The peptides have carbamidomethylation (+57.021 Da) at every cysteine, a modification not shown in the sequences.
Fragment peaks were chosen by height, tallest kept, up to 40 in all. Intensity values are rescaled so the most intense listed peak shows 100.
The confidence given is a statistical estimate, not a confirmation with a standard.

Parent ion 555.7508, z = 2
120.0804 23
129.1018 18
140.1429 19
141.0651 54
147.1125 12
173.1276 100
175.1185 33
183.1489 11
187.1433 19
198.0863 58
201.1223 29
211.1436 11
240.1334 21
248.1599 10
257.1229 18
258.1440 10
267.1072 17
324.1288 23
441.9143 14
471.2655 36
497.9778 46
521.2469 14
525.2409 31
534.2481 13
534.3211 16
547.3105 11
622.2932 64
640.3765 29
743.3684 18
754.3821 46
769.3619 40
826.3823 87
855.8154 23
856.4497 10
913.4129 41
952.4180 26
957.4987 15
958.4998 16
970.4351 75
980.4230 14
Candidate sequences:
* (+43.01)-PGSGFTNTMR (0.99)
Modified residues: carbamylation on the N-terminus
Calculated monoisotopic mass: 1109.4924 Da
Mass error: -4.8 ppm
Backbone bonds with an ion: 7 of 9
From protein: Pyruvate kinase PKM (PKM, P14618)
Identified fragments:
  175.1185 y1
  521.2469 y4
  622.2932 y5
  769.3619 y6
  826.3823 y7
  913.4129 y8
  970.4351 y9
  141.0651 b1
  198.0863 b2
  952.4180 y9-H2O
  267.1072 b3-H2O
  324.1288 b4-H2O
  257.1229 a3
  120.0804 Imm-F

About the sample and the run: Sample source (organism): Homo sapiens. Sample details: run type: fraction series; strain: HEK293; material: cells; dose: 1 mg peptide; fraction: 04. Proteins were digested with trypsin. The fragments were produced by HCD.